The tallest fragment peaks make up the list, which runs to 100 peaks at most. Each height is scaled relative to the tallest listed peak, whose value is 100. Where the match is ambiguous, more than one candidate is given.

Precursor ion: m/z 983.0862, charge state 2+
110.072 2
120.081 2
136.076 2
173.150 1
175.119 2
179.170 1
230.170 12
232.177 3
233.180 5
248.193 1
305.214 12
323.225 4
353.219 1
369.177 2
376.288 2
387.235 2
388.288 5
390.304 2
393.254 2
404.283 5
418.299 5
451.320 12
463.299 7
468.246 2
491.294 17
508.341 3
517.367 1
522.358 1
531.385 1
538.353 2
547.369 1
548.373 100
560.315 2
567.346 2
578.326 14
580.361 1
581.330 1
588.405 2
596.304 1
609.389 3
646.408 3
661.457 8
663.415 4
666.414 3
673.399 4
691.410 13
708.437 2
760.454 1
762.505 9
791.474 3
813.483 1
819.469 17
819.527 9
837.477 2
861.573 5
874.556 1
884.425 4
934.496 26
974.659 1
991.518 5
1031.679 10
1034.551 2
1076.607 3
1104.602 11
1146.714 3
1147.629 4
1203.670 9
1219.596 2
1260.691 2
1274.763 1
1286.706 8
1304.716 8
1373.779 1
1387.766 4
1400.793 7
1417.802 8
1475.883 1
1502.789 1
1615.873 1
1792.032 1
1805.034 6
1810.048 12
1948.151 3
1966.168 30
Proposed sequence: (tmtpro)-WSIQN(deam)GIVTIPK(tmtpro)
Certainty: 99%
PTMs: a TMTpro tag on the N-terminus, deamidation on N5 and a TMTpro tag on K12 | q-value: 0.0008 | Species: Python bivittatus | Residues the ladder does not order: none
Identified fragments:
ion	m/z
tag ion	305.214
y1	451.320
a1	463.299
b1	491.294
y2	548.373
b2-H2O	560.315
b2	578.326
y3	661.457
a3	663.415
b3-H2O	673.399
b3	691.410
y4	762.505
a4	791.474
b4	819.469
y5	861.573
b5	934.496
y6	974.659
b6	991.518
y7	1031.679
a7	1076.607
b7	1104.602
y8	1146.714
b8	1203.670
y9	1274.763
b9-H2O	1286.706
b9	1304.716
b10	1417.802

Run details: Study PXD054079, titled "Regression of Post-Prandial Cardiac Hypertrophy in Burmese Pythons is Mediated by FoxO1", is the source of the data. The sample derives from Python bivittatus. Recorded for this sample: material: heart ventricle tissue; mixed: pooled feeding timepoints (TMT multiplex). Proteolysis was carried out with trypsin. Data acquired on Q Exactive HF-X. Fragment peaks have been charge-reduced to 1+ wherever their charge could be determined.